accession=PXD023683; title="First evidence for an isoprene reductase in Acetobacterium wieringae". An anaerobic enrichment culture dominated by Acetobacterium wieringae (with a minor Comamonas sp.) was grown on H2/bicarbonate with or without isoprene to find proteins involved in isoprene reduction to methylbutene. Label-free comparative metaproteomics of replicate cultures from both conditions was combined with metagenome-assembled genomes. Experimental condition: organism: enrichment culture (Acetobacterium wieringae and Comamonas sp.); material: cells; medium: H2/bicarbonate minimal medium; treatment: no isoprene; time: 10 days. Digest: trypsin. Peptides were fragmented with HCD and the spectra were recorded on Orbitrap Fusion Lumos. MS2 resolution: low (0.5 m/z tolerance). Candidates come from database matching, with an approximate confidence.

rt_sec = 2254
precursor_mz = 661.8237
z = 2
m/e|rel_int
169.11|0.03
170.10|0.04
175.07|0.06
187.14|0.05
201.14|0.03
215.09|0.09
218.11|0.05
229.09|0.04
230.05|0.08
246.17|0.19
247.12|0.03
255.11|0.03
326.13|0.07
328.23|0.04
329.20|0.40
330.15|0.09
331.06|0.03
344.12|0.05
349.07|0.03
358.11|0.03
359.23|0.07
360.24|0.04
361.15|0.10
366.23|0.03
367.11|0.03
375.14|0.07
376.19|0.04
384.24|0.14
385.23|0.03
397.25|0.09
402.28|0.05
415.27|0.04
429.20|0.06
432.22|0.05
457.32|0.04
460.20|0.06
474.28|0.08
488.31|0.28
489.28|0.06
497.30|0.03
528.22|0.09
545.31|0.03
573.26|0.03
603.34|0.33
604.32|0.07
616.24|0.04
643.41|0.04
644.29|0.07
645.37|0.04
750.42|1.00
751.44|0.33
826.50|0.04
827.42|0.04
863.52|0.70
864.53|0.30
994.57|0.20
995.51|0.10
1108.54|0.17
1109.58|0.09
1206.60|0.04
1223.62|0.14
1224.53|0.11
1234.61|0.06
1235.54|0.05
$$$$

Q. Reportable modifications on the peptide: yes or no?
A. No modifications to list.

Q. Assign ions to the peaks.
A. y1 +R = 175.07; y2 +A = 246.17; y3 +E = 375.14; y4 +I = 488.31; y5 +D = 603.34; y6 +F = 750.42; y7 +L = 863.52; y8 +M = 994.57; y9 +N = 1108.54; y10 +D = 1223.62; b2 +VD = 215.09; b3 +N = 329.20; b4 +M = 460.20; b5 +L = 573.26; y2-NH3 = 229.09; y3-NH3 = 358.11; y10-NH3 = 1206.60; a2 = 187.14; a4 = 432.22; a5 = 545.31; y4 M+1 = 489.28; y5 M+1 = 604.32; y6 M+1 = 751.44; y7 M+1 = 864.53; y8 M+1 = 995.51; y9 M+1 = 1109.58; y10 M+1 = 1224.53

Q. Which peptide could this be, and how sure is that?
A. {"VDNMLFDIEAR": "99%"}

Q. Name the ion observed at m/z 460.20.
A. The ion observed at m/z 460.20 is b4. It represents the first 4 residues (VDNM), charge 1+.

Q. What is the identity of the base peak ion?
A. m/z 750.42 corresponds to y6, i.e. the last 6 residues (FDIEAR), charge 1+.

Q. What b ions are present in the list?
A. b2, b3, b4 and b5.

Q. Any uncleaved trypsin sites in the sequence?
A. Zero.